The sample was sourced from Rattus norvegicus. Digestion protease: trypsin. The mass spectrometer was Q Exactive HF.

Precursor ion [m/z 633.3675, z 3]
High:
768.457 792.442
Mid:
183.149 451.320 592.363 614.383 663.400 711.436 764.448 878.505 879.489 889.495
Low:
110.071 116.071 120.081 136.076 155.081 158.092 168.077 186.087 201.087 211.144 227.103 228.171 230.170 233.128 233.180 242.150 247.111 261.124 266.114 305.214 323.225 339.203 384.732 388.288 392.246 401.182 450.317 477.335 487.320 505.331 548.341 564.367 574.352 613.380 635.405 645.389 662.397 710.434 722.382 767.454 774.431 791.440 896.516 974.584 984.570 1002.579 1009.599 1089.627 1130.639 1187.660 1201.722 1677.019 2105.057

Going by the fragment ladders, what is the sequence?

Precursor m/z 633.3675 at 3+ works out to 1897.081 Da neutral mass.

In the y series, reading runs from the C-terminus and begins at water plus a proton (19.018):
y1 451.320: +432.302 = K(+304.21)
y2 614.383: +163.063 = Y
y3 711.436: +97.053 = P
y4 768.457: +57.021 = G
y5 896.516: +128.059 = Q
y6 1009.599: +113.083 = L/I
Gap from the last y ion to MH+: 888.49 = a gap (residues unknown)

b ladder, starting at 1.007 for a proton, read from the N-terminus:
b1 392.246: +391.239 = S with the terminal +304.21
b2 505.331: +113.085 = L/I
b3 592.363: +87.032 = S
b4 663.400: +71.037 = A
b5 792.442: +129.042 = E
b6 889.495: +97.053 = P
b7 1002.579: +113.084 = L/I
b8 1130.639: +128.060 = Q
b9 1187.660: +57.021 = G
Whole peptide (MH+, less water) minus the last b ion: 692.42 = a gap (residues unknown)

The match is the peptide [TMTpro]-SLSAEPIQGPYK[TMTpro]. Its calculated mass is 1897.081 Da. Telling L from I takes more than these masses.

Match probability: 99%
Fragment assignments:
451.320 → y1
614.383 → y2
711.436 → y3
768.457 → y4
384.732 → y4++
896.516 → y5
1009.599 → y6
392.246 → b1
505.331 → b2
592.363 → b3
663.400 → b4
792.442 → b5
889.495 → b6
1002.579 → b7
1130.639 → b8
1187.660 → b9
879.489 → y5-NH3
1089.627 → y7-NH3
487.320 → b2-H2O
574.352 → b3-H2O
645.389 → b4-H2O
774.431 → b5-H2O
984.570 → b7-H2O
477.335 → a2
564.367 → a3
635.405 → a4
764.448 → a5
974.584 → a7
155.081 → internal-GP
158.092 → internal-QG-CO
183.149 → internal-PI-CO
186.087 → internal-QG
201.087 → internal-AE
211.144 → internal-PI
227.103 → internal-EP
233.128 → internal-PY-CO
242.150 → internal-IQ
261.124 → internal-PY
339.203 → internal-PIQ
136.076 → imm Y
305.214 → intact tag